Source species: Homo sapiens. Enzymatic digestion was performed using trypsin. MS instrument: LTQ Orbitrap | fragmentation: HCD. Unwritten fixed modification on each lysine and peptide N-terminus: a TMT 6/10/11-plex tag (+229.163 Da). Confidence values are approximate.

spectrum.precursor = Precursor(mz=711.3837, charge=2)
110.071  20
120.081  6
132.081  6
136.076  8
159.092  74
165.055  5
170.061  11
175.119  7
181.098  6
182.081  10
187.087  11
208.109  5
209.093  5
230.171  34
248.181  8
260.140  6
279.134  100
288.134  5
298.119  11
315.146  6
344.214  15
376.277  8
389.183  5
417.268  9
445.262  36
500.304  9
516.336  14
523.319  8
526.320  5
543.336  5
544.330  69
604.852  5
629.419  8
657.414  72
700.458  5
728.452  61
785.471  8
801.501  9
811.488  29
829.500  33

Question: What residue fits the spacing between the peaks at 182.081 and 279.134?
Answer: It works out to 97.053, which fits proline (P) (residue mass 97.053).

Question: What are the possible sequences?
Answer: NTVLATWQPY
Match confidence: near certain, 99%
Competing matches: nothing close

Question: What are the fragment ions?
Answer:
mz,ion
182.081,y1
279.134,y2
344.214,b1
445.262,b2
544.330,b3
657.414,b4
728.452,b5
829.500,b6
389.183,y3-H2O
526.320,b3-H2O
811.488,b6-H2O
417.268,a2
516.336,a3
629.419,a4
700.458,a5
801.501,a6
260.140,internal TW-CO
288.134,internal TW
315.146,internal WQ
136.076,Y immonium
159.092,W immonium
230.171,cleaved tag